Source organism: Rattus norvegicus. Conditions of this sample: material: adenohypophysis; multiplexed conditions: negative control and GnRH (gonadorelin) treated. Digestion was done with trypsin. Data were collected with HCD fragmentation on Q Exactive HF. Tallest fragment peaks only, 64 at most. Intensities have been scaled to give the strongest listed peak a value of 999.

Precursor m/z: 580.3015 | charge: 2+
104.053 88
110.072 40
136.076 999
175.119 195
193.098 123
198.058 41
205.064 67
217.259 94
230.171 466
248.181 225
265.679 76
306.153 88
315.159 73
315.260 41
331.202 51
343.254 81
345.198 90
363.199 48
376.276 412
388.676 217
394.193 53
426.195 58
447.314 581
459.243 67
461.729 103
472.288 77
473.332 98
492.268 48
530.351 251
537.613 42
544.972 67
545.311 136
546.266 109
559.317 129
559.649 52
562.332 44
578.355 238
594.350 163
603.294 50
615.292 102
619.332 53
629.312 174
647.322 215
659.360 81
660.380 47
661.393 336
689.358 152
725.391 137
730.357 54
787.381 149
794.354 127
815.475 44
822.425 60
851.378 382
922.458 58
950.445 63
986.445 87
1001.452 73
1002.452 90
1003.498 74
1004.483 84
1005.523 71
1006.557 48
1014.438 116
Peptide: [+229.1629]-SIDNYYR (strong, 95%)
PTMs: a TMT 6/10/11-plex tag on the N-terminus
Elemental formula: C49[13C]4H79N12[15N]O16
Identified fragments: immonium Y 136.076 | y1 175.119 | cleaved tag 230.171 | b3 545.311 | y4 615.292 | b4 659.360 | b5 822.425